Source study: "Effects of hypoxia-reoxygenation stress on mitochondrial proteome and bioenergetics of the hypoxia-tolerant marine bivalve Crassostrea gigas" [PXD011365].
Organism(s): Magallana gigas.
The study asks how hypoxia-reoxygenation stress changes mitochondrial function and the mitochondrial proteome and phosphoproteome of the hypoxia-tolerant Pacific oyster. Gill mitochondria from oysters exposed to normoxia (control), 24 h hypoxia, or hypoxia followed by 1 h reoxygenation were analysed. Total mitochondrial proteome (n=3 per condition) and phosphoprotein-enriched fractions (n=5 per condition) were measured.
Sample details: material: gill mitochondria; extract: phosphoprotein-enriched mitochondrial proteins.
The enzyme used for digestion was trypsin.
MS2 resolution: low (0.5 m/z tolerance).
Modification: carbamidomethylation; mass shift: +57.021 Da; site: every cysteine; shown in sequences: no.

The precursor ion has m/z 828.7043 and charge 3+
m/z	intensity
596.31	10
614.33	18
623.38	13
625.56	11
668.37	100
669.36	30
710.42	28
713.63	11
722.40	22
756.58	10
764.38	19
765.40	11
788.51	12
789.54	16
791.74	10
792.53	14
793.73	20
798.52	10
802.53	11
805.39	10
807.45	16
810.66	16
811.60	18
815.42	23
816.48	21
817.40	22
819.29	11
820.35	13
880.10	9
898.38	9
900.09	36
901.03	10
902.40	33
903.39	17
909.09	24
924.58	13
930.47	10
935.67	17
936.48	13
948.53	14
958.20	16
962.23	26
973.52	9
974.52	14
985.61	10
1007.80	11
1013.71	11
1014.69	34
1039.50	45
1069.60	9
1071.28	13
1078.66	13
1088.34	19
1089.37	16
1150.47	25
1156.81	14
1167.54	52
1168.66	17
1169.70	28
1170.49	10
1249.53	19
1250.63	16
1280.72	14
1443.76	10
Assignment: AGTVWVNCFDVFDASM(ox)PFGGYK (0.99)
Modifications: oxidation on M16; Calculated mass: 2483.0926 Da; Precursor mass error: -0.6 ppm; Share of listed intensity explained: 39%; Backbone bonds with an ion: 9 of 21; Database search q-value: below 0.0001; Measured neutral mass: 2483.091 Da
Peak annotations: 596.31 (b6-H2O), 614.33 (b6), 625.56 (b11++), 668.37 (y6), 669.36 (y6 iso1), 756.58 (b13++), 815.42 (y7), 900.09 (b16-H2O++), 902.40 (y8), 903.39 (y8 iso1), 909.09 (b16++), 948.53 (b17-H2O++), 973.52 (y9), 985.61 (y17++), 1078.66 (y18++), 1088.34 (y10 or b20++), 1150.47 (b10), 1169.70 (b21++ or y20-H2O++), 1249.53 (b11), 1250.63 (b11 iso1)